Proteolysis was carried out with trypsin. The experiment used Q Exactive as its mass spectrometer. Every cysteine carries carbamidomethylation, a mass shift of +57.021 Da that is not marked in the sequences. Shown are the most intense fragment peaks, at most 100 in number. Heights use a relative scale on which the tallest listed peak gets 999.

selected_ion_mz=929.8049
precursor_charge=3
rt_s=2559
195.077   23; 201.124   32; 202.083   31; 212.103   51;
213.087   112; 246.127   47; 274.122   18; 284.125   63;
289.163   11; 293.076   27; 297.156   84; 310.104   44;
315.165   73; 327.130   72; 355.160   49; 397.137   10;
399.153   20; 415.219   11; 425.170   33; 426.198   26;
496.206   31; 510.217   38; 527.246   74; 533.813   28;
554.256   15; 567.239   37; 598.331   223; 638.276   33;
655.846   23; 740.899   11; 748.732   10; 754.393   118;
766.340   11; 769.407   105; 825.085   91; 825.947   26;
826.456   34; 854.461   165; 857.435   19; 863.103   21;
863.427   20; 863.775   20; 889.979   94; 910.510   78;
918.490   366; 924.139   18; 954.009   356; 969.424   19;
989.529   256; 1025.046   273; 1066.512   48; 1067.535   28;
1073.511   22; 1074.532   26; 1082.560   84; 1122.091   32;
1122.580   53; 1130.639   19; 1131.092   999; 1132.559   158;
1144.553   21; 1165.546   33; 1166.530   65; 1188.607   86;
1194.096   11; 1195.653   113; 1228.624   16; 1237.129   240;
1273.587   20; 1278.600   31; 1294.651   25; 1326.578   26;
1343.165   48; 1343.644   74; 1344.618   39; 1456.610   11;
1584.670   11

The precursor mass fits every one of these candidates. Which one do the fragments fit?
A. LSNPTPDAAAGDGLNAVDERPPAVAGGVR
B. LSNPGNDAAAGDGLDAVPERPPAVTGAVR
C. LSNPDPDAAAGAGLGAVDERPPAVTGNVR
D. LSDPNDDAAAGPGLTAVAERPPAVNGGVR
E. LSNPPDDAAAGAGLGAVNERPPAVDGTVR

C fits best. Count the b and y ions that match: 5 for A, 4 for B, 21 for C, 3 for D and 15 for E.

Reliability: 0.99
Peak labels: 201.12 b2, 202.08 int(SN), 212.10 int(NP), 213.09 int(PD), 284.13 int(PDA), 297.16 b3-18, 315.17 b3, 327.13 int(NPD), 355.16 int(PDAA), 399.15 int(DPDA), 425.17 int(PDPD), 426.20 int(PDAAA), 496.21 int(PDPDA), 510.22 b5-17, 527.25 b5, 533.81 y10^2, 567.24 int(PDPDAA), 598.33 y11^2, 655.85 y12^2, 740.90 y14^2, 769.41 y15^2, 825.09 y26^3, 825.95 y16^2, 826.46 y16^2+i, 854.46 y17^2, 863.10 y27^3, 889.98 y18^2, 910.51 y9, 918.49 y19^2, 924.14 prec-17^3, 954.01 y20^2, 989.53 y21^2, 1025.05 y22^2, 1082.56 y23^2, 1122.09 y24-18^2, 1122.58 y24-17^2, 1131.09 y24^2, 1188.61 y25^2, 1195.65 y11, 1228.62 y26-17^2, 1237.13 y26^2